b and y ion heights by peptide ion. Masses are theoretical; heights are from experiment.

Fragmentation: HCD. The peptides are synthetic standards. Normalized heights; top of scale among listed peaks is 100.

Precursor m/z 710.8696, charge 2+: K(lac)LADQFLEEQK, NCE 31
147.1128 33 y1
275.1714 21 y2
314.2074 53 b2
385.2445 44 b3
404.2140 32 y3
500.2715 17 b4
533.2566 21 y4
610.8115 3 y10^2
628.3301 13 b5
646.3406 27 y5
775.3985 9 b6
793.4091 28 y6
888.4825 4 b7
921.4677 14 y7
1017.5251 6 b8
1036.4945 36 y8
1107.5317 100 y9
1220.6157 19 y10

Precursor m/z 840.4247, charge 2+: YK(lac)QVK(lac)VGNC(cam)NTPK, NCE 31
147.1128 39 y1
244.1656 63 y2
345.2133 20 y3
364.1867 100 b2
459.2562 9 y4
474.2635 11 b7^2
492.2453 94 b3
591.3137 42 b4
658.8350 3 y11^2
733.3298 4 y6
790.3512 26 y7
791.4298 25 b5
889.4196 7 y8

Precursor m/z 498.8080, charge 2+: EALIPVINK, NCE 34
147.1128 39 y1
201.0870 6 b2
237.1577 4 y4^2
261.1557 64 y2
314.1711 13 b3
374.2398 26 y3
623.3763 100 b6
736.4603 32 b7

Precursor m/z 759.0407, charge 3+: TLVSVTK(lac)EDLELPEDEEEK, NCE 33
147.1128 7 y1
215.1390 7 b2
276.1554 4 y2
401.2395 2 b4
405.1980 2 y3
438.1851 19 y7^2
494.7271 3 y8^2
534.2406 4 y4
649.2675 8 y5
778.3101 5 y6
875.3629 100 y7
988.4470 22 y8
1117.4895 20 y9
1230.5736 4 y10

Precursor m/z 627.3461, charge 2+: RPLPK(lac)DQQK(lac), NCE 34
219.1339 55 y1
254.1611 35 b2
332.7107 1 b5^2
347.1925 12 y2
367.2452 100 b3
390.2242 3 b6^2
454.2534 4 b7^2
464.2980 4 b4
475.2511 2 y3
500.7691 2 y7^2
518.2827 4 b8^2
590.2780 3 y4
664.4141 35 b5
779.4410 78 b6
790.3941 3 y5
887.4469 22 y6
907.4996 51 b7
1000.5309 5 y7
1035.5582 48 b8

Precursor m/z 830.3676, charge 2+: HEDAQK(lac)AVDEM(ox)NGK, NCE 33
147.1128 14 y1
204.1343 36 y2
267.1088 100 b2
318.1772 32 y3
382.1357 40 b3
453.1729 36 b4
465.2126 24 y4
581.2314 45 b5
594.2552 40 y5
598.2650 7 b10^2
709.2821 38 y6
781.3475 70 b6
808.3505 24 y7
852.3846 57 b7
879.3876 41 y8
951.4531 49 b8
1066.4800 46 b9
1079.5038 22 y9
1195.5226 22 b10
1278.5995 21 y11
1393.6263 29 y12
1522.6689 10 y13

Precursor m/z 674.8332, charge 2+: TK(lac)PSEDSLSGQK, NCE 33
147.1128 5 y1
302.1711 22 b2
332.1928 2 y3
399.2238 1 b3
419.2249 10 y4
524.2513 13 y10^2
532.3090 2 y5
619.3409 6 y6
624.3093 2 y11^2
734.3679 5 y7
863.4105 5 y8
950.4425 10 y9
1047.4952 100 y10

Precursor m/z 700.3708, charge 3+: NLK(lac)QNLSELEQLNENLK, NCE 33
147.1128 56 y1
228.1343 44 b2
260.1969 36 y2
374.2398 29 y3
428.2504 76 b3
435.7376 13 b7^2
503.2824 25 y4
556.3090 26 b4
617.3253 100 y5
670.3519 54 b5
730.4094 63 y6
783.4359 54 b6
858.4680 82 y7
987.5106 76 y8
999.5106 25 b8
1100.5946 34 y9
1316.6692 24 y11

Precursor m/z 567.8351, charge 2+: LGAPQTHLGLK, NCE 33
147.1128 29 y1
171.1128 50 b2
242.1499 8 b3
317.2183 8 y3
430.3024 8 y4
447.2638 100 y8^2
482.7823 8 y9^2
511.2931 7 y10^2
567.3613 8 y5
668.4090 22 y6
705.3679 4 b7
796.4676 13 y7
818.4519 4 b8
893.5203 48 y8
1021.5789 16 y10

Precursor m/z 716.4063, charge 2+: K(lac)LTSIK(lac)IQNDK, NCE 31
147.1128 76 y1
314.2074 96 b2
376.1827 39 y3
409.2243 15 y6^2
415.2551 89 b3
465.7664 15 y7^2
502.2871 26 b4
504.2412 25 y4
559.8062 8 y9^2
643.3535 13 b10^2
815.4873 11 b6
817.4414 97 y6
930.5255 45 y7
1017.5575 41 y8
1118.6052 100 y9
1231.6892 21 y10
1285.6998 4 b10

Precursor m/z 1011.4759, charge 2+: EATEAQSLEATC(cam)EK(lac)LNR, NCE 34
175.1190 100 y1
201.0870 11 b2
302.1347 18 b3
502.2144 11 b5

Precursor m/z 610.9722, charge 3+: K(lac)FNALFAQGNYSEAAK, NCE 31
147.1128 36 y1
218.1499 26 y2
253.1345 1 y5^2
289.1870 36 y3
323.6816 4 b5^2
348.1918 23 b2
391.6876 1 y7^2
397.2158 17 b6^2
418.2296 16 y4
420.1983 1 y8^2
432.7343 5 b7^2
462.2347 34 b3
484.2276 1 y9^2
496.7636 1 b8^2
505.2617 48 y5
519.7462 3 y10^2
525.2744 4 b9^2
533.2719 78 b4
646.3559 70 b5
649.8224 7 y12^2
663.8275 3 b11^2
668.3250 27 y6
707.3435 1 b12^2
782.3679 24 y7
793.4243 30 b6
807.3834 3 b14^2
839.3893 100 y8
864.4614 10 b7
967.4479 25 y9
992.5200 1 b8
1038.4851 19 y10
1163.5844 1 b10
1185.5535 3 y11

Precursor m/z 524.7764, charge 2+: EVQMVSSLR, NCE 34
175.1190 59 y1
229.1183 23 b2
288.2030 4 y2
357.1768 17 b3
375.2350 13 y3
462.2671 100 y4
561.3355 90 y5
692.3760 98 y6
820.4346 77 y7